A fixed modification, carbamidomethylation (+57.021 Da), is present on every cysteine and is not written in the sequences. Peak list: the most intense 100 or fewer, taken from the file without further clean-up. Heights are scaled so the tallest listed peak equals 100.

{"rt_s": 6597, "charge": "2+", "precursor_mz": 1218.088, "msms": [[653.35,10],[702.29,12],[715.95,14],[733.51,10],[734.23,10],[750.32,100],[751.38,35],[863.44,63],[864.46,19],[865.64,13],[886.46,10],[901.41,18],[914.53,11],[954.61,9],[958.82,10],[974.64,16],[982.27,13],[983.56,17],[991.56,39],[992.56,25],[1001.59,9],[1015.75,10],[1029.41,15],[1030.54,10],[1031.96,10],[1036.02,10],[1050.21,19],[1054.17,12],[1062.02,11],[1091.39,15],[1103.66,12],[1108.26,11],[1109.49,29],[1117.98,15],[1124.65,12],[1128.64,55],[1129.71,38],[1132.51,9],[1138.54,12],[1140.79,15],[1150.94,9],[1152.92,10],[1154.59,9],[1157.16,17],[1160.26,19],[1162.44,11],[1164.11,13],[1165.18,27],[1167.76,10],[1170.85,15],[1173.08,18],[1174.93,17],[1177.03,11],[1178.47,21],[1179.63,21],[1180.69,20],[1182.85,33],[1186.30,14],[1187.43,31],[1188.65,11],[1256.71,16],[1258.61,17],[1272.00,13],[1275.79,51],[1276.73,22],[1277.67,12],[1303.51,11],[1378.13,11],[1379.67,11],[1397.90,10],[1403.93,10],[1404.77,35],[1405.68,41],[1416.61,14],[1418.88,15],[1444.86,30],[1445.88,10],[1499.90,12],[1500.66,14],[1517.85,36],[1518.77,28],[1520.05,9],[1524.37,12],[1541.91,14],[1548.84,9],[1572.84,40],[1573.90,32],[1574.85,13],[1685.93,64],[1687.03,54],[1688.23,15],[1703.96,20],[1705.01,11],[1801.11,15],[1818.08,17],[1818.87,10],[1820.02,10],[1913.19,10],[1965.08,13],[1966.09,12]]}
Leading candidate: SIQAAFNWLEFHQLPNGCFR
Certainty: 99%
Alternatives: none
Chemical formula: C112H159N31O29S | Theoretical neutral mass: 2434.1641 Da | Intensity explained: 45% | Cleavages seen: 12 of 19 | From protein: Alpha-2-macroglobulin like 1 (A2ML1, A0A8V0ZQ48) | Residues: 633-652 | Protein's organism: Gallus gallus | Observed mass: 2434.161 Da
Explained peaks: 653.35 [y5] | 750.32 [y6] | 751.38 [y6 13C] | 863.44 [y7] | 864.46 [y7 13C] | 991.56 [y8] | 992.56 [y8 13C] | 1054.17 [y17^2] | 1128.64 [y9] | 1129.71 [y9 13C] | 1275.79 [y10] | 1276.73 [y10 13C] | 1404.77 [y11] | 1444.86 [b12] | 1445.88 [b12 13C] | 1517.85 [y12] | 1518.77 [y12 13C] | 1572.84 [b13] | 1573.90 [b13 13C] | 1685.93 [b14] | 1687.03 [b14 13C] | 1703.96 [y13] | 1705.01 [y13 13C] | 1818.08 [y14] | 1965.08 [y15] | 1966.09 [y15 13C]

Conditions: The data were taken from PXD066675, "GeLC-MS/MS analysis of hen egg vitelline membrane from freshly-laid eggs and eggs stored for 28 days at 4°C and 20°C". organism=Gallus gallus. Conditions of this sample: strain: Lohmann Tradition laying hens; material: egg vitelline membrane; time: 28 days storage; treatment: storage at 4 °C. Protein digestion was performed with trypsin. Acquisition instrument: LTQ Orbitrap Velos. Low-resolution MS/MS; allow 0.5 m/z on fragment masses.